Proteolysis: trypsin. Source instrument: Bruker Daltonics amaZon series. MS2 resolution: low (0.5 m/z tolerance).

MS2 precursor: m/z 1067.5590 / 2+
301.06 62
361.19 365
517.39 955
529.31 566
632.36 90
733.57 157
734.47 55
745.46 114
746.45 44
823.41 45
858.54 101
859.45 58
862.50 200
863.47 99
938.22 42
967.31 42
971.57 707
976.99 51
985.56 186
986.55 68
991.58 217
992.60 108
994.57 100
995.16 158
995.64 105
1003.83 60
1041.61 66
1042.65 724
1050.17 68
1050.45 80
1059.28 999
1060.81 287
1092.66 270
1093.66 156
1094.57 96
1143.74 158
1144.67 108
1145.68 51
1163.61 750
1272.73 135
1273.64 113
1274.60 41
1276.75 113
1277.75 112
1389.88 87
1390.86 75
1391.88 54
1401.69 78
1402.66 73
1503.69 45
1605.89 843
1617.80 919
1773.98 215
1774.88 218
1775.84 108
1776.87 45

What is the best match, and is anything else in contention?
GKDLDSELLATEETDGVTLK (prob. 99%)

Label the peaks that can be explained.
| m/z | ion |
|---|---|
| 361.19 | y3 |
| 517.39 | y5 |
| 632.36 | y6 |
| 733.57 | y7 |
| 862.50 | y8 |
| 991.58 | y9 |
| 1092.66 | y10 |
| 1163.61 | y11 |
| 1276.75 | y12 |
| 1389.88 | y13 |
| 1605.89 | y15 |
| 529.31 | b5 |
| 745.46 | b7 |
| 858.54 | b8 |
| 971.57 | b9 |
| 1042.65 | b10 |
| 1143.74 | b11 |
| 1272.73 | b12 |
| 1401.69 | b13 |
| 1617.80 | b15 |
| 1773.98 | b17 |
| 938.22 | b18++ |
| 994.57 | b19++ |
| 734.47 | y7 iso1 |
| 746.45 | b7 iso1 |
| 859.45 | b8 iso1 |
| 863.47 | y8 iso1 |
| 992.60 | y9 iso1 |
| 1093.66 | y10 iso1 |
| 1144.67 | b11 iso1 |
| 1273.64 | b12 iso1 |
| 1277.75 | y12 iso1 |
| 1390.86 | y13 iso1 |
| 1402.66 | b13 iso1 |
| 1774.88 | b17 iso1 |

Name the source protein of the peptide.
Adenylylsulfate reductase, beta subunit (dsmv_0619, S7UPH6), residues 120 to 139.

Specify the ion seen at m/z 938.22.
Ion: b18++. m/z: 938.22. Corresponds to the first 18 residues (GKDLDSELLATEETDGVT), charge 2+.